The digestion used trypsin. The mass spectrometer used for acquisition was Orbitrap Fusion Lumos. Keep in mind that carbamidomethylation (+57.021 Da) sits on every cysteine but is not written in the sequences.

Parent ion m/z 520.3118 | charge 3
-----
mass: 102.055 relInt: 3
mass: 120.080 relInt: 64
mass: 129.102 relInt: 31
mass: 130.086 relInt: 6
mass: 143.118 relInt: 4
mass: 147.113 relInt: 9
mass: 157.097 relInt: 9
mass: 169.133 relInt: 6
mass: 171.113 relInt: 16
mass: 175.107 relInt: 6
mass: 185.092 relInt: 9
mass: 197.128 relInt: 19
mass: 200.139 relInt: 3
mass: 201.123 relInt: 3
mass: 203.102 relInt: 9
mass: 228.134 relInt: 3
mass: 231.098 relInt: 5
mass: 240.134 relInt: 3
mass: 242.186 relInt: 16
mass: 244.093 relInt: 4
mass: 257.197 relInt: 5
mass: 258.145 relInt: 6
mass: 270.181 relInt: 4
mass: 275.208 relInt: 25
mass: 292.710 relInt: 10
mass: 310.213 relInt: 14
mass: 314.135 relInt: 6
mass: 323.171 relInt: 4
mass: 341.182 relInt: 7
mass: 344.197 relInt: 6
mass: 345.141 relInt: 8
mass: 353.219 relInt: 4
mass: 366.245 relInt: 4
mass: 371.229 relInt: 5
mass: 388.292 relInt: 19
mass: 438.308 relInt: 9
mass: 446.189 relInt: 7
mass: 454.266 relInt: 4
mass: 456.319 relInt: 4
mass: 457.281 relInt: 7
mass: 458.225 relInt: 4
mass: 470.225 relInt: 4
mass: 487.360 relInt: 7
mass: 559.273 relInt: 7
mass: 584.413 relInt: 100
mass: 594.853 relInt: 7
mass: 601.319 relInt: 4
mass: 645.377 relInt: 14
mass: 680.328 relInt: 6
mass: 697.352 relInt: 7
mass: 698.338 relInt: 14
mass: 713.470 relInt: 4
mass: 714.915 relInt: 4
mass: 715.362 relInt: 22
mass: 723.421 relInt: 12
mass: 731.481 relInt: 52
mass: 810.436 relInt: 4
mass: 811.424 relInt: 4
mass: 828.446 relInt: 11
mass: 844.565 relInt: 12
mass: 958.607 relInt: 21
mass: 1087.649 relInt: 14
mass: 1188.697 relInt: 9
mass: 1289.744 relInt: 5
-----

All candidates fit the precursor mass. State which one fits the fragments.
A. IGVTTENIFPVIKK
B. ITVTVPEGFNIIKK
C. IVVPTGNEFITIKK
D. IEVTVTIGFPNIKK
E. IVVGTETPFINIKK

Candidate A, IGVTTENIFPVIKK. Count of matched b and y ions: 22 for A, 4 for B, 5 for C, 4 for D and 4 for E.

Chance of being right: 0.99
Labelled peaks: {"102.055": "E immonium", "120.080": "F immonium", "129.102": "y1-H2O", "130.086": "y1-NH3", "143.118": "a2", "147.113": "y1", "157.097": "int. GV", "169.133": "int. PV-CO", "171.113": "b2", "175.107": "int. TT-CO", "185.092": "int. TT-H2O", "197.128": "int. PV", "200.139": "int. NI-CO", "201.123": "int. VT", "203.102": "int. TT", "228.134": "int. NI", "231.098": "int. TE", "240.134": "int. GVT-H2O", "242.186": "a3", "244.093": "int. EN", "257.197": "y2-H2O", "258.145": "int. GVT", "270.181": "b3", "275.208": "y2", "292.710": "y5++", "310.213": "int. PVI", "344.197": "int. FPV", "345.141": "int. TEN", "353.219": "b4-H2O", "366.245": "y6++", "371.229": "b4", "388.292": "y3", "438.308": "int. PVIK", "446.189": "int. TTEN", "454.266": "b5-H2O", "457.281": "int. IFPV", "458.225": "int. TENI", "487.360": "y4", "584.413": "y5", "594.853": "y10++", "601.319": "b6", "645.377": "y11++", "697.352": "b7-H2O", "698.338": "b7-NH3", "714.915": "y13-NH3++", "715.362": "b7", "723.421": "y13++", "731.481": "y6", "810.436": "b8-H2O", "811.424": "b8-NH3", "828.446": "b8", "844.565": "y7", "958.607": "y8", "1087.649": "y9", "1188.697": "y10", "1289.744": "y11"}